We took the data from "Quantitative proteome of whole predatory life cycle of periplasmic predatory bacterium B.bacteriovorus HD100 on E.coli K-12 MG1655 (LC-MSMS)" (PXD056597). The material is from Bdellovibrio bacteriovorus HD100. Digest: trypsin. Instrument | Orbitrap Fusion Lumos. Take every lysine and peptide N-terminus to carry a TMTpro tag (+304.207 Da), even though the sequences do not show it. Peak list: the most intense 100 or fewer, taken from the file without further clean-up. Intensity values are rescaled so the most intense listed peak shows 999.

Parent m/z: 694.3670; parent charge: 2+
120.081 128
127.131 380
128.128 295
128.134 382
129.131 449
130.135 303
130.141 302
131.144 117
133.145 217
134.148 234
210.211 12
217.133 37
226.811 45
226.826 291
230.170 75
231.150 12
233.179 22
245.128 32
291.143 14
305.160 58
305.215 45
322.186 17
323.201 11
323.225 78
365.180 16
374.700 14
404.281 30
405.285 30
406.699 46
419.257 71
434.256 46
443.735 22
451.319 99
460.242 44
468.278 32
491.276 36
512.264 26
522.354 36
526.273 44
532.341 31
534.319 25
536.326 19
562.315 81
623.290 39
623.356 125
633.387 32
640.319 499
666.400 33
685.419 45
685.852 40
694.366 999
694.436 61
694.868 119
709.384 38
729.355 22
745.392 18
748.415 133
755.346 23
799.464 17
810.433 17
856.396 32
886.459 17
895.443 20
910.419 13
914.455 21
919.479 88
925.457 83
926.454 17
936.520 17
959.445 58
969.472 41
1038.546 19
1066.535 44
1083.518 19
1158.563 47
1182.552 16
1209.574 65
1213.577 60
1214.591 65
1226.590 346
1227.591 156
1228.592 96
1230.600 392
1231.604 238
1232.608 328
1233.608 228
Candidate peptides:
#1 NLTDNGFFR - secure, 99%
From protein: Putative ATP-dependent RNA helicase (rhlE, Q6MQX8)
Protein positions: 15-23
Taxon: Bdellovibrio bacteriovorus
Measured neutral mass: 1386.719 Da
Residues whose order the peaks leave open: F8-R9
Labelled peaks: imm. F = 120.08; tag reporter = 127.13; tag reporter = 128.13; tag reporter = 128.13; tag reporter = 129.13; tag reporter = 130.14; tag reporter = 130.14; tag reporter = 131.14; tag reporter = 133.15; tag reporter = 134.15; y(2)-NH3 = 305.16; cleaved tag = 305.22; y(2) = 322.19; b(1) = 419.26; y(4) = 526.27; b(2) = 532.34; y(5)-NH3 = 623.29; b(3) = 633.39; y(5) = 640.32; precursor-NH3^2 = 685.85; precursor^2 = 694.37; precursor^2+i = 694.87; b(4) = 748.42; y(6) = 755.35; y(7) = 856.40; b(6) = 919.48; y(8) = 969.47